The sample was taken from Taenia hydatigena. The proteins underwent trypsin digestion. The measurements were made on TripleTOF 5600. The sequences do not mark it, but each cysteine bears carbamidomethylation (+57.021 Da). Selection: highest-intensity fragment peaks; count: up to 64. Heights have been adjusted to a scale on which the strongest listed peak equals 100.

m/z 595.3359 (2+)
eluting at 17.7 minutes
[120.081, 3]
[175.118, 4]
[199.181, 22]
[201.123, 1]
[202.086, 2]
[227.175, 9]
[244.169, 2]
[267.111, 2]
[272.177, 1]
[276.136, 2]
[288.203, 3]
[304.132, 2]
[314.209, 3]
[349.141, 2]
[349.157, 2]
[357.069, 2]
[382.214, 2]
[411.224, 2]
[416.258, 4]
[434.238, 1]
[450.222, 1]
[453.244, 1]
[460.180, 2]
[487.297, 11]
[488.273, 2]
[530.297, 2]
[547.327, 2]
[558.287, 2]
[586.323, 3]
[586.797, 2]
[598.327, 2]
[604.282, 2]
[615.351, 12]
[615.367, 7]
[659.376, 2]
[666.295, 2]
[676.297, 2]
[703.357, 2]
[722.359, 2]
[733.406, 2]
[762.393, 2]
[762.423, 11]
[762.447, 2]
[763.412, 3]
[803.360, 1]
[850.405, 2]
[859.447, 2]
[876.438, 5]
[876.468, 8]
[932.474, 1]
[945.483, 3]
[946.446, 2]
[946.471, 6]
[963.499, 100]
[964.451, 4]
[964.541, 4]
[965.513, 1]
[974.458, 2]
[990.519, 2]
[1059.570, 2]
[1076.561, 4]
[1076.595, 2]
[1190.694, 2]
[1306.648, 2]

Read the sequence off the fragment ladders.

Precursor (2+) at m/z 595.3359: neutral mass 1188.657 Da.

From a start of water plus a proton (19.018), the y ions read from the C-terminal end:
y1 175.118: +156.100 = R
y2 288.203: +113.085 = L/I
y3 416.258: +128.055 = Q
y4 487.297: +71.039 = A
y5 615.351: +128.054 = Q
y6 762.423: +147.072 = F
y7 876.468: +114.045 = N
y8 963.499: +87.031 = S
y9 1076.595: +113.096 = L/I
MH+ minus the last y ion: 113.07 = L/I

b ladder from the N-terminus, baseline proton = 1.007:
b2 227.175: +226.168 = tentatively L/I + L/I
b3 314.209: +87.034 = S

matched_peptide = IISNFQAQIR; calculated_mass = 1188.662 Da. The steps do not tell L from I, so the letters chosen there are not shown by the ladders.

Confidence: 0.99
Assignments: 120.08 -> imm(F), 175.12 -> y1, 199.18 -> a2, 201.12 -> int IS, 227.18 -> b2, 276.14 -> int FQ, 288.20 -> y2, 314.21 -> b3, 411.22 -> b4-17, 416.26 -> y3, 487.30 -> y4, 558.29 -> b5-17, 586.32 -> precursor-18^2, 598.33 -> y5-17, 615.35 -> y5, 762.42 -> y6, 859.45 -> y7-17, 876.47 -> y7, 945.48 -> y8-18, 946.47 -> y8-17, 963.50 -> y8, 1059.57 -> y9-17, 1076.60 -> y9